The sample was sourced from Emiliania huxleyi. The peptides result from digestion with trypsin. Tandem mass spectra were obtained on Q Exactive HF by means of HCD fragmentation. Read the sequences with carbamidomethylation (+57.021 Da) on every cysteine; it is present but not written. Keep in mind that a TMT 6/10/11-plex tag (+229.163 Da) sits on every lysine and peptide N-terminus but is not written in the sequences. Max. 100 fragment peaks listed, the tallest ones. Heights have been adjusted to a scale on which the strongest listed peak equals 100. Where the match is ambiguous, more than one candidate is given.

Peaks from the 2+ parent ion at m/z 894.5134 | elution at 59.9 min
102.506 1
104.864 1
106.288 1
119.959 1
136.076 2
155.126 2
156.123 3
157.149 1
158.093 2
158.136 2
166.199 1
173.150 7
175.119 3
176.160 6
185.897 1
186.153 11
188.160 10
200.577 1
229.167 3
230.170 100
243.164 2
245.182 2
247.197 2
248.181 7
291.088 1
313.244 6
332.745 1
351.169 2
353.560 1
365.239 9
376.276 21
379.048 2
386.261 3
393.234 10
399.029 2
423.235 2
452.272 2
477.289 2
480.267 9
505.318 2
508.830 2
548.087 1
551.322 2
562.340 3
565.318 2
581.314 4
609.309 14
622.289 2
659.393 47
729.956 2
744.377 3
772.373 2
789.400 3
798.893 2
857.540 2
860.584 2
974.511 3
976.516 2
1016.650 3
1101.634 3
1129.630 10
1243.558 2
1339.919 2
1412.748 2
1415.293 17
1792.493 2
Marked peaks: 376.28 y_1 +K; 505.32 y_2 +E; 562.34 y_3 +G; 659.39 y_4 +P; 1016.65 y_5 +K; 508.83 y_5++; 393.23 b_1 +Y; 480.27 b_2 +S; 609.31 b_3 +E; 772.37 b_4 +Y; 1129.63 b_5 +K; 565.32 b_5++; 1412.75 b_8 +PGE; 365.24 a_1; 452.27 a_2; 581.31 a_3; 744.38 a_4; 1101.63 a_5; 136.08 imm. Y; 230.17 intact tag
Top hit: YSEYKPGEK
Confidence: 0.99
Mods: only the fixed ones
Calculated mass: 1787.0074 Da
Precursor mass error: +2.7 ppm
Matched intensity: 64%
Residues whose order the peaks leave open: none